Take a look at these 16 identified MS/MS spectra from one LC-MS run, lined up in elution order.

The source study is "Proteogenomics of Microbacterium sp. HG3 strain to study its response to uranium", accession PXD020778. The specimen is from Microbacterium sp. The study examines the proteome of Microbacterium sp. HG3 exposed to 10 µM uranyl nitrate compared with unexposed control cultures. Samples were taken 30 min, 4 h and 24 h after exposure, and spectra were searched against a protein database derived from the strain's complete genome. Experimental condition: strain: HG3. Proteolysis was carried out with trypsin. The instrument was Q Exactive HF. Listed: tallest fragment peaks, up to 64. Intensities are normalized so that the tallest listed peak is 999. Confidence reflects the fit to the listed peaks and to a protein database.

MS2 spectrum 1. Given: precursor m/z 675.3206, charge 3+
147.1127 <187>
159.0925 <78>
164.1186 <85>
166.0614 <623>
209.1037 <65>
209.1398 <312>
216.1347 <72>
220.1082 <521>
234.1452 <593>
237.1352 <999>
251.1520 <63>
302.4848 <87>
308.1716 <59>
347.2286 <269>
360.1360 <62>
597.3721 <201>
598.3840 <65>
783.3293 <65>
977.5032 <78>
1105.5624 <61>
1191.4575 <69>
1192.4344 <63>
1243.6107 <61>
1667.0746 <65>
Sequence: VHAQC[+57.0215]WHETYDHLISK
Match confidence: 0.90
Other contenders: none close
Chemical formula: C90H130N26O26S | Matched intensity: 63% | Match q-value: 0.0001
Peak annotations:
m/z 147.1127: y1
m/z 159.0925: imm. W
m/z 209.1037: internal HA
m/z 209.1398: a2
m/z 216.1347: y2-H2O
m/z 234.1452: y2
m/z 237.1352: b2
m/z 251.1520: internal HL
m/z 308.1716: b3
m/z 347.2286: y3
m/z 360.1360: internal AQC[+57.0215]
m/z 597.3721: y5
m/z 1105.5624: y9

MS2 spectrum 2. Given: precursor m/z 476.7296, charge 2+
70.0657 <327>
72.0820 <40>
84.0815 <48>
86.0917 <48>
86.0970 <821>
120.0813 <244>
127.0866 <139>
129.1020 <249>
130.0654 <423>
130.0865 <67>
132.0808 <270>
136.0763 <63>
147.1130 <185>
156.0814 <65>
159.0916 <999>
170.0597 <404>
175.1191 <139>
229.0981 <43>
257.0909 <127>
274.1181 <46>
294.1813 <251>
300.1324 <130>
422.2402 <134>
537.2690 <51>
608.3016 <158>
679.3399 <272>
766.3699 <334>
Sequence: WSAADGAFK
Match confidence: 0.99
Other contenders: none close
Chemical formula: C44H61N11O13 | Matched intensity: 50% | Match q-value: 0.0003
Peak annotations:
m/z 84.0815: imm. K-NH3
m/z 120.0813: imm. F
m/z 129.1020: y1-H2O
m/z 130.0865: y1-NH3
m/z 147.1130: y1
m/z 159.0916: imm. W
m/z 274.1181: b2
m/z 294.1813: y2
m/z 422.2402: y4
m/z 537.2690: y5
m/z 608.3016: y6
m/z 679.3399: y7
m/z 766.3699: y8

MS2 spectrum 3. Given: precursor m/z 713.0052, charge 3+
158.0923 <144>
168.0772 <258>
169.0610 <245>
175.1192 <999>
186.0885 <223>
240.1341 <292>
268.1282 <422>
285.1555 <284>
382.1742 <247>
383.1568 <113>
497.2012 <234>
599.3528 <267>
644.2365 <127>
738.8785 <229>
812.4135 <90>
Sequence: QGVDNM[+15.9949]YESDQVRPVLDR
Match confidence: 0.90
Other contenders: none close
Chemical formula: C88H141N27O33S | Matched intensity: 91% | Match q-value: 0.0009
Peak annotations:
m/z 158.0923: a2
m/z 168.0772: b2-H2O
m/z 169.0610: b2-NH3
m/z 175.1192: y1
m/z 186.0885: b2
m/z 268.1282: b3-NH3
m/z 285.1555: b3
m/z 382.1742: b4-H2O
m/z 383.1568: b4-NH3
m/z 497.2012: b5-NH3
m/z 599.3528: y5
m/z 644.2365: b6-NH3
m/z 738.8785: y12²⁺

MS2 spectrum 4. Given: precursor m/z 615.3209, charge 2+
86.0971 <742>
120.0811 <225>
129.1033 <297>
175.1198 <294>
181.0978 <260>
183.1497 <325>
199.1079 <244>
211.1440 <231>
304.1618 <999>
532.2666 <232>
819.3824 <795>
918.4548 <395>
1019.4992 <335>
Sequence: IPTVSAELDER
Match confidence: 0.99
Other contenders: none close
Chemical formula: C52H88N14O20 | Matched intensity: 90% | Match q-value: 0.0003
Peak annotations:
m/z 86.0971: imm. L/I
m/z 175.1198: y1
m/z 181.0978: internal PT-H2O
m/z 183.1497: a2
m/z 199.1079: internal PT
m/z 211.1440: b2
m/z 304.1618: y2
m/z 532.2666: y4
m/z 819.3824: y7
m/z 918.4548: y8
m/z 1019.4992: y9

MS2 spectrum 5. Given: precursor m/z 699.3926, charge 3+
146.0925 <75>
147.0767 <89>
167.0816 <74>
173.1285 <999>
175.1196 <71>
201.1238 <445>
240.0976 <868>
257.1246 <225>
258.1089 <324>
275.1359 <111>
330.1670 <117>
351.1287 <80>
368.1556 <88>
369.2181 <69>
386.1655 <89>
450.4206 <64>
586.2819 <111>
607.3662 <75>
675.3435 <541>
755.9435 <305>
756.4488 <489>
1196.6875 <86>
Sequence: SIEQQPSLPPVLRPANPPR
Match confidence: 0.90
Other contenders: none close
Chemical formula: C93H154N28O27 | Matched intensity: 81% | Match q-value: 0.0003
Peak annotations:
m/z 173.1285: a2
m/z 175.1196: y1
m/z 201.1238: b2
m/z 240.0976: internal EQ-H2O
m/z 257.1246: internal QQ
m/z 258.1089: internal EQ
m/z 330.1670: b3
m/z 368.1556: internal EQQ-H2O
m/z 369.2181: y3
m/z 386.1655: internal EQQ
m/z 586.2819: b5
m/z 607.3662: y11²⁺
m/z 755.9435: y14²⁺
m/z 756.4488: y14²⁺ 13C
m/z 1196.6875: y11-NH3

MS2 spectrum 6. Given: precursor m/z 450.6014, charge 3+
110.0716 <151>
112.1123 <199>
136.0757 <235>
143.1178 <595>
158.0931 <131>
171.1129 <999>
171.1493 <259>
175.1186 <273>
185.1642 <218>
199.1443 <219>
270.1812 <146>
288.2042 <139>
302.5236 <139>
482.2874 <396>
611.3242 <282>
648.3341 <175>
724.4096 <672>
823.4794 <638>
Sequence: SGIVAVVLEGHLR
Match confidence: 0.99
Other contenders: none close
Chemical formula: C60H104N18O17 | Matched intensity: 84% | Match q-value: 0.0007
Peak annotations:
m/z 110.0716: imm. H
m/z 143.1178: internal GI-CO
m/z 158.0931: y1-NH3
m/z 171.1129: internal GI
m/z 171.1493: internal VV-CO
m/z 175.1186: y1
m/z 199.1443: internal VV
m/z 270.1812: internal GIV
m/z 288.2042: y2
m/z 482.2874: y4
m/z 611.3242: y5
m/z 724.4096: y6
m/z 823.4794: y7

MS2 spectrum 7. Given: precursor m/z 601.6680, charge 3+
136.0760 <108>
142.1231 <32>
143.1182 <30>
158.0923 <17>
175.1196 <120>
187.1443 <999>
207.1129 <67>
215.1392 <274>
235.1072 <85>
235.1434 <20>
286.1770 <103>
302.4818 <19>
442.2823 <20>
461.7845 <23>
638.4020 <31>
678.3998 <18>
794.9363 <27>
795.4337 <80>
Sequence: TIAYVFADAGRPVPGLR
Match confidence: 0.90
Other contenders: none close
Chemical formula: C83H131N23O22 | Matched intensity: 90% | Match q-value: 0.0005
Peak annotations:
m/z 136.0760: imm. Y
m/z 158.0923: y1-NH3
m/z 175.1196: y1
m/z 187.1443: a2
m/z 207.1129: internal AY-CO
m/z 215.1392: b2
m/z 235.1072: internal AY
m/z 286.1770: b3
m/z 442.2823: y4
m/z 461.7845: y9²⁺
m/z 638.4020: y6
m/z 794.9363: y15²⁺

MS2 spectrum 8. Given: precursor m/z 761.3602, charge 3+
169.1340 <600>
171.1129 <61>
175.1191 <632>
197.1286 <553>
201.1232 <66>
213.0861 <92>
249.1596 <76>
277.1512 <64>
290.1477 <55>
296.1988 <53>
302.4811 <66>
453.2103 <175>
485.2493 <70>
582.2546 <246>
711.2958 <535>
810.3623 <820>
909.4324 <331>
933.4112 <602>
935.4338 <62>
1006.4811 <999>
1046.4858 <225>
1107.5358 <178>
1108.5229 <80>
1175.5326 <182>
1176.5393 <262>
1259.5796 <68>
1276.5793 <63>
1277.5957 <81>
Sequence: YLAHGFDEIETPVVEEYDR
Match confidence: 0.99
Other contenders: none close
Chemical formula: C103H148N24O35 | Matched intensity: 92% | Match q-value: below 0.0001
Peak annotations:
m/z 169.1340: internal PV-CO
m/z 175.1191: y1
m/z 197.1286: internal PV
m/z 249.1596: a2
m/z 277.1512: b2
m/z 290.1477: y2
m/z 296.1988: internal PVV
m/z 453.2103: y3
m/z 485.2493: b4
m/z 582.2546: y4
m/z 711.2958: y5
m/z 810.3623: y6
m/z 909.4324: y7
m/z 933.4112: b8
m/z 1006.4811: y8
m/z 1046.4858: b9
m/z 1107.5358: y9
m/z 1175.5326: b10
m/z 1176.5393: b10 13C
m/z 1276.5793: b11

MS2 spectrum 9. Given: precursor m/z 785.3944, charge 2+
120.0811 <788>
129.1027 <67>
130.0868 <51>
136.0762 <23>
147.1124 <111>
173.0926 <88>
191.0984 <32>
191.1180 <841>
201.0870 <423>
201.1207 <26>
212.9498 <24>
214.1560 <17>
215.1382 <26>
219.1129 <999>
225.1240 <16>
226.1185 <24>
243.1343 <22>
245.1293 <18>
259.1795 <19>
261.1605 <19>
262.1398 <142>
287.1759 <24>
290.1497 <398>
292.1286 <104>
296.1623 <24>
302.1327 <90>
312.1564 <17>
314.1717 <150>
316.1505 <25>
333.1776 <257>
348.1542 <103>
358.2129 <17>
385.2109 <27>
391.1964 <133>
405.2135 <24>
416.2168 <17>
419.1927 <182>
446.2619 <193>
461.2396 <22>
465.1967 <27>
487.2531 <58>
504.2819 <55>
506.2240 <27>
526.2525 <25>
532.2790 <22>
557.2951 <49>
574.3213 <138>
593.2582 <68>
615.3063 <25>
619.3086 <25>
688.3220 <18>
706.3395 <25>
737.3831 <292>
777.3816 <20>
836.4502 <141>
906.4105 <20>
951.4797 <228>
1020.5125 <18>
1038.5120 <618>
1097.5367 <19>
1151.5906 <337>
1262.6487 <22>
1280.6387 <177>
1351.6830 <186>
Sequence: AFAELSDVYQIADK
Match confidence: 0.99
Other contenders: none close
Chemical formula: C71H108N16O24 | Matched intensity: 93% | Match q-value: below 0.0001
Peak annotations:
m/z 120.0811: imm. F
m/z 129.1027: y1-H2O
m/z 130.0868: y1-NH3
m/z 136.0762: imm. Y
m/z 147.1124: y1
m/z 173.0926: internal AE-CO
m/z 191.1180: a2
m/z 201.0870: internal AE
m/z 215.1382: internal EL-CO
m/z 219.1129: b2
m/z 225.1240: internal EL-H2O
m/z 243.1343: internal EL
m/z 262.1398: y2
m/z 290.1497: b3
m/z 292.1286: internal YQ
m/z 296.1623: internal AEL-H2O
m/z 302.1327: internal SDV
m/z 314.1717: internal AEL
m/z 316.1505: y3-NH3
m/z 333.1776: y3
m/z 348.1542: internal FAE
m/z 391.1964: a4
m/z 405.2135: internal YQI
m/z 419.1927: b4
m/z 446.2619: y4
m/z 461.2396: internal FAEL
m/z 465.1967: internal SDVY
m/z 504.2819: a5
m/z 506.2240: internal DVYQ
m/z 532.2790: b5
m/z 557.2951: y5-NH3
m/z 574.3213: y5
m/z 619.3086: b6
m/z 737.3831: y6
m/z 836.4502: y7
m/z 951.4797: y8
m/z 1038.5120: y9
m/z 1151.5906: y10
m/z 1280.6387: y11
m/z 1351.6830: y12

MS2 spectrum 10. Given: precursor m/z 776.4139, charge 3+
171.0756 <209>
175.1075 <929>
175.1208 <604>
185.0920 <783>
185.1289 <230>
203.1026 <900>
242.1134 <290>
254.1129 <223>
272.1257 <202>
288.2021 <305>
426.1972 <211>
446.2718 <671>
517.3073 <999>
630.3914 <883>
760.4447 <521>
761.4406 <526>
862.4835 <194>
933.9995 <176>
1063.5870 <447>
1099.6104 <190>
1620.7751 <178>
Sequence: TTSTALLTDRYELTMLAASLR
Match confidence: 0.90
Other contenders: none close
Chemical formula: C100H171N27O34S | Matched intensity: 75% | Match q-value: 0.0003
Peak annotations:
m/z 175.1075: a2
m/z 175.1208: y1
m/z 185.0920: b2-H2O
m/z 185.1289: internal AL
m/z 203.1026: b2
m/z 272.1257: b3-H2O
m/z 288.2021: y2
m/z 446.2718: y4
m/z 517.3073: y5
m/z 630.3914: y6
m/z 761.4406: y7
m/z 862.4835: y8

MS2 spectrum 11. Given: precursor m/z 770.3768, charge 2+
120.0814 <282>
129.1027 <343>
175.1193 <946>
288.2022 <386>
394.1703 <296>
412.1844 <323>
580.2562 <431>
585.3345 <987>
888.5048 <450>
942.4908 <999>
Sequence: [-17.0265]-QAQTWEDLPAEIR
Match confidence: 0.90
Other contenders: none close
Chemical formula: C68H102N18O23 | Matched intensity: 80% | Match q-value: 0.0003
Peak annotations:
m/z 175.1193: y1
m/z 288.2022: y2
m/z 394.1703: b4-H2O
m/z 412.1844: b4
m/z 580.2562: b5-H2O
m/z 585.3345: y5
m/z 942.4908: y8

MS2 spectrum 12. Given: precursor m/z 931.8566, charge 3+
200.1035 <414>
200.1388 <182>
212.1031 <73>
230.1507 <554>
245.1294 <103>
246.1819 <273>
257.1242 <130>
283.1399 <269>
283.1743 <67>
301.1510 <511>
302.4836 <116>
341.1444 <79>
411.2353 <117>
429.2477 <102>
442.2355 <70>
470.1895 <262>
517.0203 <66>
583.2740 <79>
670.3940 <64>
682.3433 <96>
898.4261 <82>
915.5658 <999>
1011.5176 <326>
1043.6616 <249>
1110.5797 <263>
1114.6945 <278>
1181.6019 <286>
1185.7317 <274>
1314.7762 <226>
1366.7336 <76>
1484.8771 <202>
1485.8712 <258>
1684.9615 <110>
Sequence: AGATKPNEEIVAQGLEAAKPFIAQLVK
Match confidence: 0.99
Other contenders: none close
Chemical formula: C126H209N33O38 | Matched intensity: 93% | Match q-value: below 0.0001
Peak annotations:
m/z 200.1035: b3
m/z 200.1388: internal AK
m/z 212.1031: internal PN
m/z 230.1507: internal TK
m/z 245.1294: internal PF
m/z 246.1819: y2
m/z 257.1242: internal AQG
m/z 283.1399: b4-H2O
m/z 301.1510: b4
m/z 341.1444: internal PNE
m/z 411.2353: b5-H2O
m/z 429.2477: b5
m/z 470.1895: internal PNEE
m/z 583.2740: internal PNEEI
m/z 670.3940: internal PFIAQL
m/z 682.3433: internal PNEEIV
m/z 898.4261: b9
m/z 915.5658: y8
m/z 1011.5176: b10
m/z 1043.6616: y9
m/z 1110.5797: b11
m/z 1114.6945: y10
m/z 1181.6019: b12
m/z 1185.7317: y11
m/z 1314.7762: y12
m/z 1484.8771: y14
m/z 1485.8712: y14 13C

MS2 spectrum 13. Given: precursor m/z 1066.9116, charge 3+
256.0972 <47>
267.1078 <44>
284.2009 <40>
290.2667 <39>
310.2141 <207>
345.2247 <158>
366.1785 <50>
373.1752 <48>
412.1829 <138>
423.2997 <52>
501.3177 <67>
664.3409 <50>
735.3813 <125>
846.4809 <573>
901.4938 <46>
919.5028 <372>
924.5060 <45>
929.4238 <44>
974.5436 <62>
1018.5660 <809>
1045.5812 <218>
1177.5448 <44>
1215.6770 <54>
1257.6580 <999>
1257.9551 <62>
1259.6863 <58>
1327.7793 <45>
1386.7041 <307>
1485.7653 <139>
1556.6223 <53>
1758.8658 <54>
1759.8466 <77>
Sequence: EHVIGQALAVPVLIGSEVEPDAQPTFGVAVR
Match confidence: 0.99
Other contenders: none close
Chemical formula: C144H232N38O44 | Matched intensity: 90% | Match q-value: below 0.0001
Peak annotations:
m/z 267.1078: b2
m/z 310.2141: internal PVL
m/z 345.2247: y3
m/z 366.1785: b3
m/z 373.1752: internal GSEV
m/z 412.1829: internal PDAQ
m/z 423.2997: internal PVLI
m/z 501.3177: y5
m/z 664.3409: b6
m/z 735.3813: b7
m/z 846.4809: y8
m/z 901.4938: b9-H2O
m/z 919.5028: b9
m/z 974.5436: y9
m/z 1018.5660: b10
m/z 1045.5812: y10
m/z 1257.6580: y12
m/z 1259.6863: y25-NH3²⁺
m/z 1327.7793: b13
m/z 1386.7041: y13
m/z 1485.7653: y14
m/z 1758.8658: y17

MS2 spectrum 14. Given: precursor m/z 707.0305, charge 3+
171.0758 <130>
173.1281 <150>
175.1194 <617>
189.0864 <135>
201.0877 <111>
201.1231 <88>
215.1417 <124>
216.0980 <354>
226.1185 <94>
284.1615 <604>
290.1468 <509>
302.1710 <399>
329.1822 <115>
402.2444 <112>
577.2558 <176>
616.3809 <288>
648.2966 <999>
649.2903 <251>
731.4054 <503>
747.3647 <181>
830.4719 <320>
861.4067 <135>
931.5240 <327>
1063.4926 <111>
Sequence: STLITNIAELTTNVATADDR
Match confidence: 0.90
Other contenders: none close
Chemical formula: C88H151N25O35 | Matched intensity: 67% | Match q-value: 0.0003
Peak annotations:
m/z 171.0758: b2-H2O
m/z 175.1194: y1
m/z 189.0864: b2
m/z 201.0877: internal AE
m/z 216.0980: internal TN
m/z 284.1615: b3-H2O
m/z 290.1468: y2
m/z 302.1710: b3
m/z 329.1822: internal ITN
m/z 577.2558: y5
m/z 648.2966: y6
m/z 747.3647: y7
m/z 861.4067: y8
m/z 1063.4926: y10
Probable second peptide in the scan: MDKLGADFYFTVDTIINR/3 at m/z 707.02, with y3 402.2444, y5 616.3809, y6 731.4054, y7 830.4719, y8 931.5240

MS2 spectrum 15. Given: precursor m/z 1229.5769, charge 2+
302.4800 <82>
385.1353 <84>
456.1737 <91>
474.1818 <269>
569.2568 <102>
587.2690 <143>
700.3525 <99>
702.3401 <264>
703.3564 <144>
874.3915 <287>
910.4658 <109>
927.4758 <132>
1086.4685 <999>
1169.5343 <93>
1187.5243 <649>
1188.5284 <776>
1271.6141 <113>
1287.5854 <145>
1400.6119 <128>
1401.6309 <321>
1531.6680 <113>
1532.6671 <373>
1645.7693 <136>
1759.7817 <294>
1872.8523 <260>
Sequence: DTEGALLNLMNVTPDGDYQTYK
Match confidence: 0.90
Other contenders: none close
Chemical formula: C106H164N26O39S | Matched intensity: 72% | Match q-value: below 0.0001
Peak annotations:
m/z 385.1353: b4-H2O
m/z 456.1737: b5-H2O
m/z 474.1818: b5
m/z 569.2568: b6-H2O
m/z 587.2690: b6
m/z 700.3525: b7
m/z 702.3401: y5
m/z 874.3915: y7
m/z 910.4658: b9-NH3
m/z 927.4758: b9
m/z 1086.4685: y9
m/z 1169.5343: y10-H2O
m/z 1187.5243: y10
m/z 1188.5284: y10 13C
m/z 1271.6141: b12
m/z 1400.6119: y12
m/z 1531.6680: y13

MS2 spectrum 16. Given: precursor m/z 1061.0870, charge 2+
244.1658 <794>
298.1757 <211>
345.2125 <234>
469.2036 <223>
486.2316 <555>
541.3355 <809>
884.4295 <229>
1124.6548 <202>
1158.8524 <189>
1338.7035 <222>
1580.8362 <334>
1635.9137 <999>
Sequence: KGDNAPMAVIELVLEPVTPK
Match confidence: 0.90
Other contenders: none close
Chemical formula: C95H161N23O29S | Matched intensity: 76% | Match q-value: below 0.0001
Peak annotations:
m/z 244.1658: y2
m/z 298.1757: internal PVT
m/z 345.2125: y3
m/z 469.2036: b5-NH3
m/z 486.2316: b5
m/z 541.3355: y5
m/z 884.4295: b9
m/z 1124.6548: y10
m/z 1338.7035: b13
m/z 1580.8362: b15